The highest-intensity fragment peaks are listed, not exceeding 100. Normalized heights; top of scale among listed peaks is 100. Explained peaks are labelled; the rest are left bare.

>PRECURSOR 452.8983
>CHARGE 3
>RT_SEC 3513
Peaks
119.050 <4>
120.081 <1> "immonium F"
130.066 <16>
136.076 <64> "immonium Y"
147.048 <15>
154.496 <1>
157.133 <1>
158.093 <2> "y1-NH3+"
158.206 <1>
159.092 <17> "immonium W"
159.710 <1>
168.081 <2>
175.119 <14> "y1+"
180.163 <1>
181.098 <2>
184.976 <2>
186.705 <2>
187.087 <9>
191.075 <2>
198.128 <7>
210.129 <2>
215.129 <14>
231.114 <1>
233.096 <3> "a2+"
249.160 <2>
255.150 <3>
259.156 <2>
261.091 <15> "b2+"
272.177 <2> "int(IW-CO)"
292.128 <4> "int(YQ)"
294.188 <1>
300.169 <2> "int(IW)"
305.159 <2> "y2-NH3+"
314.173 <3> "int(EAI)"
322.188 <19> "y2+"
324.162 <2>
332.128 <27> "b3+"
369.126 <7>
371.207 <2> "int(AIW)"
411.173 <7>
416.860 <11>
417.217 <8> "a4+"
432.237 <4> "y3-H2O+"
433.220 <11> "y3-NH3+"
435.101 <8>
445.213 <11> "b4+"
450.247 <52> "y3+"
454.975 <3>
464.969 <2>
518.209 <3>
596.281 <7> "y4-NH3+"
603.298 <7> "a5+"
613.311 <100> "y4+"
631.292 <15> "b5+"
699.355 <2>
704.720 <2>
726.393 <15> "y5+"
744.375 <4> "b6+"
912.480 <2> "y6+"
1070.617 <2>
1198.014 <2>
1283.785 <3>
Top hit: MEAIWLYQFR, 99%
Mods: none
Calculated monoisotopic mass: 1355.6696 Da
Intensity explained: 74%
Cleavages seen: 8 of 9
Protein match: Ras-related protein Rab-39B (RAB39B, Q96DA2)
Protein positions: 1-10
Organism: Homo sapiens
Observed mass: 1355.673 Da

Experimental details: Species of origin: Homo sapiens. Digestion protease: trypsin. Fragmentation | HCD.